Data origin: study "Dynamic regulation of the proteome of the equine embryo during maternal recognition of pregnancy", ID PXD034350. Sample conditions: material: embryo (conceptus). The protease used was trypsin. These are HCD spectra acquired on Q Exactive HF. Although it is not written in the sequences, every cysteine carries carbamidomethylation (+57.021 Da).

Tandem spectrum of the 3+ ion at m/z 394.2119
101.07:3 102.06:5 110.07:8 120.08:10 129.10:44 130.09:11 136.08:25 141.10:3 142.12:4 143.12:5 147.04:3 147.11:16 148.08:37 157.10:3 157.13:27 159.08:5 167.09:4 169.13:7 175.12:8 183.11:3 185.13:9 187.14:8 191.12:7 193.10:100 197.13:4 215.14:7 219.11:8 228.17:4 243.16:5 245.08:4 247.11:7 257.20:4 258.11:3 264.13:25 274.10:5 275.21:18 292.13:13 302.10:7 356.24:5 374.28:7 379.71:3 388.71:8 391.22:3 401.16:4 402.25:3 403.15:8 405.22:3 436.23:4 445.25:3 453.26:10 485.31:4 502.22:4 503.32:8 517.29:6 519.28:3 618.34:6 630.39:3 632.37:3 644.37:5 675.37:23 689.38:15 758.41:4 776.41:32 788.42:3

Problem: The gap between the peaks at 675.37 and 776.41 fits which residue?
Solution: The separation is 101.04, consistent with threonine (T) at residue mass 101.05.

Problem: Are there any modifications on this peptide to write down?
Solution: No, nothing to report.

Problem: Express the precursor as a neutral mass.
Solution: Multiplying (m/z − 1.00728) by 3 gives a neutral mass of 1179.614 Da.

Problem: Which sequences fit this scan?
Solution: FTRTCNILR
How sure: 85%
Lower-ranked matches: anything else 15%

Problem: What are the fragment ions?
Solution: 175.12 = y1 | 675.37 = y5 | 776.41 = y6 | 388.71 = y6²⁺ | 517.29 = y8²⁺ | 405.22 = b3 | 758.41 = y6-H2O | 379.71 = y6-H2O²⁺ | 120.08 = immonium F

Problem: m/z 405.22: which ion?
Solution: At m/z 405.22: b3, corresponding to the first 3 residues (FTR), charge 1+.

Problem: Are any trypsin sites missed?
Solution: No cut occurred after R3, so the count is 1.